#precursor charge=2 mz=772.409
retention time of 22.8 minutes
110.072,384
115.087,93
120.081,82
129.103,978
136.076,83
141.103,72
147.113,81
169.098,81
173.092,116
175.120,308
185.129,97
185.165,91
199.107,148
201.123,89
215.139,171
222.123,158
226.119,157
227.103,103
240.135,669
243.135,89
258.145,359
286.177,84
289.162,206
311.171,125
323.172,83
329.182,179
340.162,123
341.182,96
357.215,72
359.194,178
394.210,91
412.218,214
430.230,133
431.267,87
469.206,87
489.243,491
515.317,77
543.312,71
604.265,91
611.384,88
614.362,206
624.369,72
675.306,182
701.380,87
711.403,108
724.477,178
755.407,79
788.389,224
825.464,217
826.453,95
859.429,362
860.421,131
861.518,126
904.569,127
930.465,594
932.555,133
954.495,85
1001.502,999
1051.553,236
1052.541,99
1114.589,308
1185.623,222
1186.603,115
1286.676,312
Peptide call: EKTAIAAALADAENR
Reliability: 99%
Also possible: none found
Modified residues: none | Molecular formula: C64H110N20O24 | Explained intensity: 53% | Bonds covered: 12 of 14 | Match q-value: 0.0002 | Protein match: OmpA-like domain-containing protein (NITMOv2_2507, A0A0K2GD97) | Taxon: Nitrospira moscoviensis | Measured neutral mass: 1542.803 Da
Assigned peaks:
110.072,384 unknown
115.087,93 unknown
120.081,82 unknown
129.103,978 unknown
136.076,83 unknown
141.103,72 unknown
147.113,81 unknown
169.098,81 unknown
173.092,116 int TA
175.120,308 y1
185.129,97 int AI
185.165,91 unknown
199.107,148 unknown
201.123,89 unknown
215.139,171 unknown
222.123,158 unknown
226.119,157 unknown
227.103,103 unknown
240.135,669 b2-H2O
243.135,89 unknown
258.145,359 b2
286.177,84 int TAI
289.162,206 y2
311.171,125 unknown
323.172,83 unknown
329.182,179 unknown
340.162,123 unknown
341.182,96 b3-H2O
357.215,72 int TAIA
359.194,178 b3
394.210,91 unknown
412.218,214 b4-H2O
430.230,133 b4
431.267,87 unknown
469.206,87 unknown
489.243,491 y4
515.317,77 a5
543.312,71 b5
604.265,91 y5
611.384,88 unknown
614.362,206 unknown
624.369,72 unknown
675.306,182 y6
701.380,87 unknown
711.403,108 unknown
724.477,178 unknown
755.407,79 unknown
788.389,224 y7
825.464,217 unknown
826.453,95 unknown
859.429,362 y8
860.421,131 unknown
861.518,126 unknown
904.569,127 unknown
930.465,594 y9
932.555,133 unknown
954.495,85 unknown
1001.502,999 y10
1051.553,236 unknown
1052.541,99 unknown
1114.589,308 y11
1185.623,222 y12
1186.603,115 unknown
1286.676,312 y13
Likely co-fragmented peptide: RVEILLHAPQNEPPASVDRPQQAQQPEGGPPAISAR (5+, m/z 771.61): 611.384 [b5]; 614.362 [y6]; 724.477 [b6]; 825.464 [y9]; 954.495 [y10]; 1051.553 [y11]

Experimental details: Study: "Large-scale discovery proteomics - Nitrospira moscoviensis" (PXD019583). Sample origin: Nitrospira moscoviensis. Sample details: strain: M-1; genome: NZ_CP011801.1; material: cells; medium: NOB mineral salts medium with nitrite; setting: membrane bioreactor, steady state; extract: membrane protein fraction (DDM solubilised). The protein sample was treated with trypsin for digestion. Measured on Q Exactive.